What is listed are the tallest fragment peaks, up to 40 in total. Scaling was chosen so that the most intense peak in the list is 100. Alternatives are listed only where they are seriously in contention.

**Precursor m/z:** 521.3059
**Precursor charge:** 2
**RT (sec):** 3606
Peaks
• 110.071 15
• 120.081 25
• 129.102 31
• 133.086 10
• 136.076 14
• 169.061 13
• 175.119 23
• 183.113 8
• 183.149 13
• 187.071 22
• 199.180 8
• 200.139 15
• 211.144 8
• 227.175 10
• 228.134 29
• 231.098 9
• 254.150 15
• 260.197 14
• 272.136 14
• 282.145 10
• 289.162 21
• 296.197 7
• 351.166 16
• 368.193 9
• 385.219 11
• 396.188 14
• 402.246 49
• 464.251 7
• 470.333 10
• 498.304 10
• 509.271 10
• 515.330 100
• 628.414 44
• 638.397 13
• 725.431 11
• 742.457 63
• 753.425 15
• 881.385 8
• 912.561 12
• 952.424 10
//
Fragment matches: 169.06 is b2-H2O | 175.12 is y1 | 187.07 is b2 | 199.18 is int(IL-CO) | 200.14 is int(LN-CO) | 227.18 is int(IL) | 228.13 is int(LN) | 272.14 is y2-NH3 | 282.15 is b3-H2O | 289.16 is y2 | 385.22 is y3-NH3 | 396.19 is b4-H2O | 402.25 is y3 | 498.30 is y4-NH3 | 509.27 is b5-H2O | 515.33 is y4 | 628.41 is y5 | 725.43 is y6-NH3 | 742.46 is y6 | 912.56 is y8
Leading candidate: EGLNILLNR (99%)
Chemical formula: C45H80N14O14; Cleavages seen: 8 of 8; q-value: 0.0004; Protein match: Mitochondrial intermediate peptidase (MIPEP, Q99797); Protein positions: 388-396; Residues the ladder does not order: none

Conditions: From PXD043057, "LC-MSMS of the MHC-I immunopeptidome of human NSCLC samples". The sample originates from Homo sapiens. Sample conditions: material: lung tumor tissue; clinical group: non-small cell lung carcinoma; extract: MHC class I immunoprecipitation (W6/32), eluted peptides. Undigested sample; no protease applied. Instrument of acquisition: orbitrap.